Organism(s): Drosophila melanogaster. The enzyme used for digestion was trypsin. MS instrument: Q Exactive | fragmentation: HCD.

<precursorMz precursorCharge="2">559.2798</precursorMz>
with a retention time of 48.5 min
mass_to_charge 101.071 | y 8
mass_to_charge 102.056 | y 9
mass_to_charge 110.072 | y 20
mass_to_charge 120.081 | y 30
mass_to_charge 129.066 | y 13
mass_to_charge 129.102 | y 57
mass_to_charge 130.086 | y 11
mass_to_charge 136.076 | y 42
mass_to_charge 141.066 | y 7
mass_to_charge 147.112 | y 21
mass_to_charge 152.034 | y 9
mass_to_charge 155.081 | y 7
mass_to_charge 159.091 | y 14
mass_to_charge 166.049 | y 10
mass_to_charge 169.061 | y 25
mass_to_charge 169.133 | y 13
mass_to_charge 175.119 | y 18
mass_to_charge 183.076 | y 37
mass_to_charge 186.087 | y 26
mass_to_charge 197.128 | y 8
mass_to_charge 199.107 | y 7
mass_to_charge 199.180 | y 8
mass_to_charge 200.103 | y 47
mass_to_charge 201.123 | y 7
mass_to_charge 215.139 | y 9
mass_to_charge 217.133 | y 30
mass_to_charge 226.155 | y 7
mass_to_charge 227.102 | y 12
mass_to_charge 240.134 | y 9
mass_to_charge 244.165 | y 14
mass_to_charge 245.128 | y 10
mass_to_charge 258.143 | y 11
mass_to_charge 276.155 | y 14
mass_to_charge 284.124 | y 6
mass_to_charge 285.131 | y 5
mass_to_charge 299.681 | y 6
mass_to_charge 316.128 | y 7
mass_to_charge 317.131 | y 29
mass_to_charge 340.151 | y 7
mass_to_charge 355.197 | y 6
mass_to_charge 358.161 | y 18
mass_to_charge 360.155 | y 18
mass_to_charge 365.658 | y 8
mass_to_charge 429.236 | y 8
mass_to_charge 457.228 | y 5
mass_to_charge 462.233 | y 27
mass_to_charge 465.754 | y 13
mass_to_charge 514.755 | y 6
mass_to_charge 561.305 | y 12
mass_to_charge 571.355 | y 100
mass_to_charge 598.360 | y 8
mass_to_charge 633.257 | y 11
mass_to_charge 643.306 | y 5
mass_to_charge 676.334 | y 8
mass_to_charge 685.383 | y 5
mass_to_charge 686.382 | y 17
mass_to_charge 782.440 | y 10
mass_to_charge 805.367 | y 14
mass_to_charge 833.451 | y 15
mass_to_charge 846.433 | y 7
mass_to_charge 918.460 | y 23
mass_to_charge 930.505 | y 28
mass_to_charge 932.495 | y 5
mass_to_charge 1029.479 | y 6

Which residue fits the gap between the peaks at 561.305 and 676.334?
It works out to 115.029, which fits aspartate (D) (residue mass 115.027).

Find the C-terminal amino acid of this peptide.
Lysine, symbol K.

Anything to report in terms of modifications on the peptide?
No, there is none to report.

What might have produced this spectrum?
AQLEDVWEK
Posterior probability: 99%

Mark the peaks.
101.071 is immonium Q | 102.056 is immonium E | 129.102 is y_1-H2O | 130.086 is y_1-NH3 | 147.112 is y_1 | 159.091 is immonium W | 183.076 is b_2-NH3 | 200.103 is b_2 | 258.143 is y_2-H2O | 276.155 is y_2 | 340.151 is internal LED-H2O | 358.161 is internal LED | 457.228 is internal LEDV | 462.233 is y_3 | 514.755 is y_8-H2O++ | 561.305 is y_4 | 676.334 is y_5 | 805.367 is y_6 | 918.460 is y_7 | 1029.479 is y_8-NH3

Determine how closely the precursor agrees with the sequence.
That is an error of -0.1 ppm, since the calculated m/z is 559.2798.